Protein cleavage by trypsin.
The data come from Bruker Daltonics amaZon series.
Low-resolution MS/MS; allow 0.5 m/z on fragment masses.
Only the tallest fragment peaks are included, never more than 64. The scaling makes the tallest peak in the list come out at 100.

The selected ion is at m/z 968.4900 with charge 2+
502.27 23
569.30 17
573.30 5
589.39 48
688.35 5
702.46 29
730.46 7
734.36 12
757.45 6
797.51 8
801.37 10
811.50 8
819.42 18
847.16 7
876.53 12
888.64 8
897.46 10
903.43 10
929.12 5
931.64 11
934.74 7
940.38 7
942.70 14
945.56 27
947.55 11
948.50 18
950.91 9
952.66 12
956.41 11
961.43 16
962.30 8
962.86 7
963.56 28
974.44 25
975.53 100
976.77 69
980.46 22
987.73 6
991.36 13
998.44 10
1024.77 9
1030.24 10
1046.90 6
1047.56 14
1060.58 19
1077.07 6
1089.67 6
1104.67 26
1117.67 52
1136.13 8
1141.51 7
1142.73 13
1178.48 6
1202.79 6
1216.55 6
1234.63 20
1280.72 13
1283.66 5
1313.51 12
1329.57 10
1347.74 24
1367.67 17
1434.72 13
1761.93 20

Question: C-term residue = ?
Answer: R = arginine.

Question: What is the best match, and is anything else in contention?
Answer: AGDVLLSYGDGWISDVIR
Match probability: 99%

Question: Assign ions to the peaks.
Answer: 502.27 (y4) | 569.30 (b6) | 589.39 (y5) | 702.46 (y6) | 797.51 (y14^2) | 801.37 (b8-H2O) | 819.42 (b8) | 847.16 (y15^2) | 876.53 (b9) | 888.64 (y7) | 945.56 (y8) | 963.56 (a10) | 1060.58 (y9) | 1117.67 (y10) | 1216.55 (b12-H2O) | 1234.63 (b12) | 1280.72 (y11) | 1347.74 (b13) | 1367.67 (y12) | 1434.72 (b14) | 1761.93 (b17)

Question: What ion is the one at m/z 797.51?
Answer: The m/z 797.51 peak is y14^2, meaning the last 14 residues (LLSYGDGWISDVIR), charge 2+.

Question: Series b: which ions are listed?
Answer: b6, b8, b9, b12, b13, b14 and b17.

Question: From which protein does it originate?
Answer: Uncharacterized protein (dsmv_0769, S7UPU0), residues 17 to 34.